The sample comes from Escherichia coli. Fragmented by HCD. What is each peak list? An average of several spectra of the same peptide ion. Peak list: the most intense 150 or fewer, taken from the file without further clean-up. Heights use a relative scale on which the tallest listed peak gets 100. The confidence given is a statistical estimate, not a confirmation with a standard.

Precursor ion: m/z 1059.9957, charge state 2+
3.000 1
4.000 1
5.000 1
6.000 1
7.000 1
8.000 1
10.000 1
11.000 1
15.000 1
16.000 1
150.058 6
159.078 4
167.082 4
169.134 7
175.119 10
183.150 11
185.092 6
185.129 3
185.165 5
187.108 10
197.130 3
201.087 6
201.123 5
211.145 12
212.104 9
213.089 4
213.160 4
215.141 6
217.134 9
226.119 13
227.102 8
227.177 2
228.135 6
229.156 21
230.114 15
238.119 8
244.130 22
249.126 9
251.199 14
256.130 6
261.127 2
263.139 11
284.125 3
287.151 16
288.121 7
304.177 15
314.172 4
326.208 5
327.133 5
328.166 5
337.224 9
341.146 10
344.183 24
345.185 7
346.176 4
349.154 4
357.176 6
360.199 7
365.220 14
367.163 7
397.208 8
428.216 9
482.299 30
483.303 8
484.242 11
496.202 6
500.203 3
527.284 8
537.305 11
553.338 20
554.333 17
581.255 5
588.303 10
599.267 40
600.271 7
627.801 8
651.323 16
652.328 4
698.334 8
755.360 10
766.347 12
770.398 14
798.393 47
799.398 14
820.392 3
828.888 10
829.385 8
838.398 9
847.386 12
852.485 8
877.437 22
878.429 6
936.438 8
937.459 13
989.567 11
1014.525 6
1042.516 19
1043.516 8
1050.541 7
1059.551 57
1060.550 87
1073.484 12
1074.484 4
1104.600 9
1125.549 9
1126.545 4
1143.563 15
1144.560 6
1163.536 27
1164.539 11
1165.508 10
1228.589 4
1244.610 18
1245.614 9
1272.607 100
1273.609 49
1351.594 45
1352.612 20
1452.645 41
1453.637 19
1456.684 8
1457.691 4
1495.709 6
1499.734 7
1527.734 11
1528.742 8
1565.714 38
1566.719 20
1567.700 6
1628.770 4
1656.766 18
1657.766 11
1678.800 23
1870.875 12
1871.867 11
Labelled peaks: 1272.607 (b10) | 1273.609 (b10 iso1) | 798.393 (b6) | 599.267 (int. PSAEVD) | 877.437 (b7-H2O) | 1042.516 (b8) | 1656.766 (b14) | 1244.610 (a10) | 651.323 (b5) | 287.151 (b2-NH3) | 304.177 (b2) | 1143.563 (b9) | 770.398 (a6) | 799.398 (b6 iso1) | 847.386 (y8) | 1870.875 (b16) | 1657.766 (b14 iso1) | 484.242 (int. PSAEV) | 1871.867 (b16 iso1) | 1527.734 (b13) | 828.888 (b14 2+) | 755.360 (b13-H2O 2+) | 1125.549 (b9-H2O) | 249.126 (y2) | 1245.614 (a10 iso1) | 1456.684 (b12) | 829.385 (b14 2+ iso1) | 627.801 (b10-H2O 2+) | 238.119 (int. PSA-H2O) | 1528.742 (b13 iso1) | 1043.516 (b8 iso1) | 1499.734 (a13) | 288.121 (int. SAE) | 600.271 (int. PSAEVD iso1) | 1144.560 (b9 iso1) | 878.429 (b15 2+) | 150.058 (y1) | 256.130 (int. PSA) | 1014.525 (a8) | 328.166 (int. PFT-H2O) | 1457.691 (b12 iso1) | 314.172 (int. VDV) | 1126.545 (b9-H2O iso1) | 652.328 (b5 iso1) | 1628.770 (a14) | 346.176 (int. PFT)
Leading candidate: FRPSYFPFTEPSAEVDVM
Conf.: 0.99
Modifications: none; Molecular formula: C99H139N21O29S; Theoretical neutral mass: 2117.9768 Da; Explained intensity: 40%; Cleavages seen: 12 of 17